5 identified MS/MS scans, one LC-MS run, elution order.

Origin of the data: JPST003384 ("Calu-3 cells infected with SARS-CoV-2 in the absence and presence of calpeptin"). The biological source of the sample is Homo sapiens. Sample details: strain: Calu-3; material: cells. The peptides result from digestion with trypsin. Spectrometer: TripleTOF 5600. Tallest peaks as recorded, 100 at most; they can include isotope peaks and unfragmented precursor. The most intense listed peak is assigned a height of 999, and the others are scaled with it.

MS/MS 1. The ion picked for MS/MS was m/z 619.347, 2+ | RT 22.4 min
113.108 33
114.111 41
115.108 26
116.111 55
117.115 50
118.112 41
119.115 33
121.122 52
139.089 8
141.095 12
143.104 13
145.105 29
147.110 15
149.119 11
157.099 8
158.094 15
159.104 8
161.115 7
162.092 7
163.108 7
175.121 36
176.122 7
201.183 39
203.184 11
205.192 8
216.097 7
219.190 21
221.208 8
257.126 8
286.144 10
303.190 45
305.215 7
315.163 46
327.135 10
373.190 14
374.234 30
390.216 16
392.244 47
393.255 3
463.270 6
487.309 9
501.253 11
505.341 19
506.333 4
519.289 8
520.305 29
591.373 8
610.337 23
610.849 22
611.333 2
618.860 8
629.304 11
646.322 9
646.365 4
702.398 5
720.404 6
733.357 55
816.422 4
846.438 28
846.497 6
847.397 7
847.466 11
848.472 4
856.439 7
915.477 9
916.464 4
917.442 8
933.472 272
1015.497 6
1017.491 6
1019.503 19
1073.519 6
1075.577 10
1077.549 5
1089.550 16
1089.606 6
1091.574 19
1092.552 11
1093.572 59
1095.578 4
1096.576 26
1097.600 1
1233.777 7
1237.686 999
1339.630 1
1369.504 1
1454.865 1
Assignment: (+304.21)-SISQQSGAR (prob. 90%)
Chemical formula: C43[13C]7H88N17[15N]O18
Matched intensity: 60%
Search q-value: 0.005
Protein: Far upstream element-binding protein 1 (FUBP1, Q96AE4)
Location: 401-409
Fragment assignments:
- 1237.69: parent
- 116.11: reporter
- 733.36: y7
- 121.12: reporter
- 117.12: reporter
- 392.24: b1
- 114.11: reporter
- 118.11: reporter
- 175.12: y1
- 113.11: reporter
- 119.12: reporter
- 846.44: y8
- 115.11: reporter
- 610.34: parent-H2O²⁺
- 390.22: y4
- 158.09: y1-NH3
- 373.19: y4-NH3
- 629.30: y6-NH3
- 487.31: b2-H2O
- 646.32: y6
- 702.40: b4-H2O

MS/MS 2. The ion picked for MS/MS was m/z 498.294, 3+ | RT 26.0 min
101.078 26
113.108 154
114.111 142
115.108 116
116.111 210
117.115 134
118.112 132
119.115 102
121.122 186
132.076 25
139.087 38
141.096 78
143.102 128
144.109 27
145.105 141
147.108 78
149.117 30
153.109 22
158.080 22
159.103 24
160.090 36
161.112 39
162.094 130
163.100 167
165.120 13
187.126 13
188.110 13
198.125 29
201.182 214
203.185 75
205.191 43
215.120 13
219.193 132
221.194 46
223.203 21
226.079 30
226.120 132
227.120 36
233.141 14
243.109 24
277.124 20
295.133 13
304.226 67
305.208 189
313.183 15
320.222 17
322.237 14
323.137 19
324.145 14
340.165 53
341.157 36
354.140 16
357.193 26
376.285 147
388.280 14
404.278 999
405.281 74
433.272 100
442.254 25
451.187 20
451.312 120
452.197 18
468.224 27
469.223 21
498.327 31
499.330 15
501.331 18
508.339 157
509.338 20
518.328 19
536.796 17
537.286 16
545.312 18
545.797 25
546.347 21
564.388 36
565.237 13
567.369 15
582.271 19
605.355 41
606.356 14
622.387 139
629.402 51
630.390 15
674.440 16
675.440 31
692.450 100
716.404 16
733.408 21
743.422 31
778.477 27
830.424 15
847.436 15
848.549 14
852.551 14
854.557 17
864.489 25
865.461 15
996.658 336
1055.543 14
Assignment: (+304.21)-VPQNQNGK(+304.21) (prob. 99%)
Chemical formula: C50[13C]14H109N19[15N]2O19
Matched intensity: 47%
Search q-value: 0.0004
Protein: Nucleolin (NCL, P19338)
Location: 514-521
Fragment assignments:
- 404.28: b1
- 116.11: reporter
- 121.12: reporter
- 508.34: y2
- 113.11: reporter
- 376.29: a1
- 114.11: reporter
- 622.39: y3
- 117.12: reporter
- 118.11: reporter
- 451.31: y1
- 115.11: reporter
- 119.12: reporter
- 405.28: b1 iso1
- 629.40: b3
- 605.36: y3-NH3
- 743.42: b4
- 864.49: y5
- 733.41: y4-NH3
- 509.34: y2 iso1
- 545.31: y7²⁺
- 501.33: b2
- 536.80: y7-NH3²⁺
- 606.36: y3-NH3 iso1

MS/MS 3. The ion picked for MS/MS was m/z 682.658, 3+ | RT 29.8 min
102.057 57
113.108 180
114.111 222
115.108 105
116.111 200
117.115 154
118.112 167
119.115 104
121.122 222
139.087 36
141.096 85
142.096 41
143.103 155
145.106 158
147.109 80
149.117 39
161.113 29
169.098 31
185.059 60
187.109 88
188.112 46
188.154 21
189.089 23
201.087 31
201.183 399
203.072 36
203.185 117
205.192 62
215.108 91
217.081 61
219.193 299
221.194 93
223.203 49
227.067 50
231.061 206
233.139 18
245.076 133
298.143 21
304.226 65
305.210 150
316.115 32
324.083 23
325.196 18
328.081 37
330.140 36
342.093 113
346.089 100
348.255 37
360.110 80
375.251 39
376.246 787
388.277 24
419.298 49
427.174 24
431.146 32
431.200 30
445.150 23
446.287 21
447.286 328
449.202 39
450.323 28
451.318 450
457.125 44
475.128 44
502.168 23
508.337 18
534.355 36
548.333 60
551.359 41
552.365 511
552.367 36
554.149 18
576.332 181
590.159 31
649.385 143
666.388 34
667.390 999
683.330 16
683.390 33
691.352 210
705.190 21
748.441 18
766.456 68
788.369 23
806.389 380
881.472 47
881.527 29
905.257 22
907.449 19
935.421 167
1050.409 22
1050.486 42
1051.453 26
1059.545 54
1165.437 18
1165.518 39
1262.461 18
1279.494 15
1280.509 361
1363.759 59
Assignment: (+304.21)-AAEDDEDDDVDTK(+304.21) (prob. 99%)
Chemical formula: C69[13C]14H132N20[15N]2O37
Matched intensity: 67%
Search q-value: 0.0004
Protein: Prothymosin alpha (PTMA, P06454)
Location: 91-103
Fragment assignments:
- 667.39: y3
- 376.25: b1
- 552.37: y2
- 451.32: y1
- 806.39: b5
- 1280.51: b9
- 447.29: b2
- 114.11: reporter
- 121.12: reporter
- 691.35: b4
- 231.06: internal DD
- 116.11: reporter
- 576.33: b3
- 113.11: reporter
- 935.42: b6
- 118.11: reporter
- 117.12: reporter
- 305.21: cleaved tag
- 649.39: y3-H2O
- 245.08: internal ED
- 115.11: reporter
- 119.12: reporter
- 346.09: internal DDD
- 766.46: y4
- 217.08: internal DT
- 548.33: a3
- 227.07: internal ED-H2O
- 419.30: a2
- 881.47: y5
- 475.13: internal DDED
- 348.26: a1
- 534.36: y2-H2O
- 316.12: internal AED
- 201.09: internal AE
- 788.37: b5-H2O
- 325.20: y3-H2O²⁺
- 748.44: y4-H2O

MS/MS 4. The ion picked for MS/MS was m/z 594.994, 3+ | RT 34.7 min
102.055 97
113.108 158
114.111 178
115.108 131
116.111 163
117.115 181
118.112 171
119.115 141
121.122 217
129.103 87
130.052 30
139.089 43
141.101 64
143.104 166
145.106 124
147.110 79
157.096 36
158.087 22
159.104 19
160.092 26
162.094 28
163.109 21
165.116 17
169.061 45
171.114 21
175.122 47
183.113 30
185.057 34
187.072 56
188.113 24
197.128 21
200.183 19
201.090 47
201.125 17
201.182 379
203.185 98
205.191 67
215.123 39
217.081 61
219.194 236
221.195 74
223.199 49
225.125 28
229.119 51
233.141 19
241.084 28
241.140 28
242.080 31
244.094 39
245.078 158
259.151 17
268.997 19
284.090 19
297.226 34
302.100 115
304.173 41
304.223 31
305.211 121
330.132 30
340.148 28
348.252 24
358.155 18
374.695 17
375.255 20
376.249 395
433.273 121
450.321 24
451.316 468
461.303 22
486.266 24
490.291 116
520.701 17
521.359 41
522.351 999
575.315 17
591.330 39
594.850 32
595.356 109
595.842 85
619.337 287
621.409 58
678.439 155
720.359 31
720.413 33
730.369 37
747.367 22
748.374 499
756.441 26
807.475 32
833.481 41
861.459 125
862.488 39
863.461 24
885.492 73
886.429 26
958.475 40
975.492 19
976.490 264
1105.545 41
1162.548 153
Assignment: (+304.21)-AGGEELDEGVAK(+304.21) (prob. 99%)
Chemical formula: C62[13C]14H127N19[15N]2O27
Matched intensity: 67%
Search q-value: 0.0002
Protein: Leucine-rich repeat flightless-interacting protein 1 (LRRFIP1, Q32MZ4)
Location: 691-702
Fragment assignments:
- 522.35: y2
- 748.37: b5
- 451.32: y1
- 376.25: b1
- 619.34: b4
- 976.49: b7
- 121.12: reporter
- 117.12: reporter
- 114.11: reporter
- 118.11: reporter
- 116.11: reporter
- 113.11: reporter
- 245.08: internal DE
- 678.44: y4
- 1162.55: b9
- 119.12: reporter
- 115.11: reporter
- 861.46: b6
- 305.21: cleaved tag
- 433.27: b2
- 490.29: b3
- 302.10: internal DEG
- 102.06: imm E
- 129.10: internal GV-CO
- 217.08: internal DE-CO
- 621.41: y3
- 187.07: internal GE
- 229.12: internal LD
- 169.06: internal GE-H2O
- 1105.55: b8
- 958.48: b7-H2O
- 244.09: internal GGE
- 730.37: b5-H2O
- 157.10: internal GV
- 807.48: y5
- 348.25: a1
- 171.11: internal VA
- 201.13: internal LD-CO

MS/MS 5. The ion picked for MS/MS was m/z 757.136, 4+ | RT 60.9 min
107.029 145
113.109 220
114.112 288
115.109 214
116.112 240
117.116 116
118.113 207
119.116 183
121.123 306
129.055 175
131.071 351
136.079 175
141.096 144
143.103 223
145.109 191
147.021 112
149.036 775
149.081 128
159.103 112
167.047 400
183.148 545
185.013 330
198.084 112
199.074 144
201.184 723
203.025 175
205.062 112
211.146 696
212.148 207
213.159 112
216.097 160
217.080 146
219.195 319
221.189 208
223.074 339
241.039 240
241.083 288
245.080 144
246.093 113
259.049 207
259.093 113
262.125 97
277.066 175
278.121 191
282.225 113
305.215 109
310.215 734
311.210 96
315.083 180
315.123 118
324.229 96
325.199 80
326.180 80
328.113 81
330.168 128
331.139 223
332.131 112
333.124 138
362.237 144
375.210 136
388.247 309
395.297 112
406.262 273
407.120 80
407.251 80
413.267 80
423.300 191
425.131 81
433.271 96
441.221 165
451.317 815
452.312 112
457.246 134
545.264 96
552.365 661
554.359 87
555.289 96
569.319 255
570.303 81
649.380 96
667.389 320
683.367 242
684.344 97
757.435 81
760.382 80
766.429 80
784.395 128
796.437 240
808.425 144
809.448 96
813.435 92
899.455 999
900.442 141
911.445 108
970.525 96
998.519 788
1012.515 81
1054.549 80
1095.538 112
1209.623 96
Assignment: (+304.21)-TYNTDVPLVLMNSFNTDEDTK(+304.21) (prob. 99%)
Chemical formula: C118[13C]14H209N31[15N]2O45S
Matched intensity: 38%
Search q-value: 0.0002
Protein: UTP--glucose-1-phosphate uridylyltransferase (UGP2, Q16851)
Location: 152-172
Fragment assignments:
- 899.46: b5
- 451.32: y1
- 998.52: b6
- 310.22: internal VPL
- 552.37: y2
- 667.39: y3
- 121.12: reporter
- 114.11: reporter
- 406.26: b1
- 569.32: b2
- 683.37: b3
- 796.44: y4
- 116.11: reporter
- 113.11: reporter
- 115.11: reporter
- 118.11: reporter
- 423.30: internal PLVL
- 119.12: reporter
- 900.44: y13-H2O²⁺
- 333.12: internal MNS
- 117.12: reporter
- 305.22: cleaved tag
- 911.45: y5
- 649.38: y3-H2O
- 1012.52: y6
- 325.20: y3-H2O²⁺